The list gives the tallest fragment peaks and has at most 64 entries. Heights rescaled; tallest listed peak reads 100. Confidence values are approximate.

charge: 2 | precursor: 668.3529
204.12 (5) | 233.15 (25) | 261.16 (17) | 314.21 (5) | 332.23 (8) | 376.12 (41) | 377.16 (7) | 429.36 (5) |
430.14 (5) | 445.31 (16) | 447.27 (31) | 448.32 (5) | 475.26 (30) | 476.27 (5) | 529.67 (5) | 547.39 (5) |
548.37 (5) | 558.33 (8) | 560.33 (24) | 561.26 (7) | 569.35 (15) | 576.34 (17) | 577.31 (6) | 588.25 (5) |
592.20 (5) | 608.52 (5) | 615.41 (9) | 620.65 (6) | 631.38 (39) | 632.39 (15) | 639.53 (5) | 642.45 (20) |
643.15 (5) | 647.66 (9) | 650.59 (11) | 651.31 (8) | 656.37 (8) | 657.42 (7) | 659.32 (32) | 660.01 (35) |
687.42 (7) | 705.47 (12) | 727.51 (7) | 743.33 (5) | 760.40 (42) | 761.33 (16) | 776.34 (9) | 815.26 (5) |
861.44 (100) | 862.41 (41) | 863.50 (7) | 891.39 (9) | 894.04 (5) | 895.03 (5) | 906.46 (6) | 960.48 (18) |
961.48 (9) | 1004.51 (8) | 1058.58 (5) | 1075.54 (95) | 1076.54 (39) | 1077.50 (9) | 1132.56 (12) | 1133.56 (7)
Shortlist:
  FIDVTEADLQGK (confidence 0.99)
Chemical formula: C59H94N14O21
Monoisotopic mass: 1334.6718 Da
Share of listed intensity explained: 78%
Bonds covered: 9 of 11
Precursor neutral mass: 1334.691 Da
Order not shown by the fragments: F1-I2, G11-K12
Explained peaks:
204.12,y2
233.15,a2
261.16,b2
314.21,y3-H2O
332.23,y3
376.12,b3
377.16,b3 M+1
445.31,y4
447.27,a4
475.26,b4
476.27,b4 M+1
548.37,a5
558.33,b5-H2O
560.33,y5
561.26,y5 M+1
576.34,b5
577.31,b5 M+1
631.38,y6
632.39,y6 M+1
659.32,parent-H2O++
687.42,b6-H2O
705.47,b6
743.33,y7-NH3
760.40,y7
761.33,y7 M+1
776.34,b7
861.44,y8
862.41,y8 M+1
891.39,b8
960.48,y9
961.48,y9 M+1
1004.51,b9
1058.58,y10-NH3
1075.54,y10
1076.54,y10 M+1
1132.56,b10
1133.56,b10 M+1

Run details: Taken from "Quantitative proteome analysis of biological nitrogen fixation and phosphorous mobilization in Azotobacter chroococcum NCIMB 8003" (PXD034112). Label-free quantitative proteomics of the free-living diazotroph Azotobacter chroococcum grown under nitrogen-fixing (diazotrophic) and/or phosphorus-mobilizing conditions. Cells were sampled at matched growth and consumption rates to compare proteome changes between conditions. The dataset was later reanalysed to test how statistical methods affect functional enrichment. Conditions of this sample: organism: Azotobacter chroococcum; strain: NCIMB 8003; material: cells. Enzyme: trypsin. Data were collected with CID fragmentation on Orbitrap Fusion. Expect fragment mass errors of up to 0.5 m/z.